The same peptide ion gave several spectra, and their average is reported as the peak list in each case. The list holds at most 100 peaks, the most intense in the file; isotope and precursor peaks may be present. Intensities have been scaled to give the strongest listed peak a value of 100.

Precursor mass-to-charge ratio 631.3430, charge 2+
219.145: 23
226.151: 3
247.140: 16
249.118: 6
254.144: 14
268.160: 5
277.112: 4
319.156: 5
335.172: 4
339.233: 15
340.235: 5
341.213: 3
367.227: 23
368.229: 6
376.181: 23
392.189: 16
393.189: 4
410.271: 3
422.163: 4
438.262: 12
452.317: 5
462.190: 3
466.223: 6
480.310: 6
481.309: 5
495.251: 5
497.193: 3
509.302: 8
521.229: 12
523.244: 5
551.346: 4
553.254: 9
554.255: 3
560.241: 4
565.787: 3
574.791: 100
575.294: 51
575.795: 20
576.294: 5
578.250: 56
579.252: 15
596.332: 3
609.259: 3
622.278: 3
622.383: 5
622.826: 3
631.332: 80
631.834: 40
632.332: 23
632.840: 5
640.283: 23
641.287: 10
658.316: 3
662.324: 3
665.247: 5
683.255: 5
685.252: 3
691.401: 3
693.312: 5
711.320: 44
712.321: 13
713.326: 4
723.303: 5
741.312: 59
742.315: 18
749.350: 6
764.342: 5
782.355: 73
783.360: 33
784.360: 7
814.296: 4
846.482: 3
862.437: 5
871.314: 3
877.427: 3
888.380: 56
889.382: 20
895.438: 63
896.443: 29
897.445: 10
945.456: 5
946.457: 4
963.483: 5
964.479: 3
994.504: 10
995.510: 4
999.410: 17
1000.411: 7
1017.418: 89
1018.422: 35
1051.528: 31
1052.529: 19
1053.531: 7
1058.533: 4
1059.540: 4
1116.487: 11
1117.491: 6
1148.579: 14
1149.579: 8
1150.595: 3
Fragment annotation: 254.144 is int(PGV) | 268.160 is b3 | 319.156 is y3 | 339.233 is a4 | 340.235 is a4 isotope | 341.213 is int(GVIA) | 367.227 is b4 | 368.229 is b4 isotope | 438.262 is int(PGVIA) | 452.317 is a5 | 466.223 is y4 | 480.310 is b5 | 509.302 is int(PGVIAA) | 551.346 is b6 | 553.254 is y5 | 554.255 is y5 isotope | 565.787 is y12-18^2 | 574.791 is y12^2 | 575.294 is y12^2 isotope | 575.795 is y12^2 2nd isotope | 576.294 is y12^2 3rd isotope | 622.278 is y6-18 | 622.383 is b7 | 622.826 is prec-17^2 | 631.332 is prec^2 | 631.834 is prec^2 isotope | 632.332 is prec^2 2nd isotope | 632.840 is prec^2 3rd isotope | 640.283 is y6 | 641.287 is y6 isotope | 691.401 is b8-18 | 693.312 is y7-18 | 711.320 is y7 | 712.321 is y7 isotope | 713.326 is y7 2nd isotope | 764.342 is y8-18 | 782.355 is y8 | 783.360 is y8 isotope | 784.360 is y8 2nd isotope | 877.427 is y9-18 | 895.438 is y9 | 896.443 is y9 isotope | 897.445 is y9 2nd isotope | 994.504 is y10 | 995.510 is y10 isotope | 1051.528 is y11 | 1052.529 is y11 isotope | 1053.531 is y11 2nd isotope | 1058.533 is b11 | 1059.540 is b11 isotope | 1148.579 is y12 | 1149.579 is y12 isotope | 1150.595 is y12 2nd isotope
ID: IPGVIAASSFDGK (99%)
Theoretical neutral mass: 1260.6714 Da
Explained intensity: 60%
Residues whose order the peaks leave open: G12-K13

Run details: The sample was sourced from Zea mays. The fragmentation method was CID.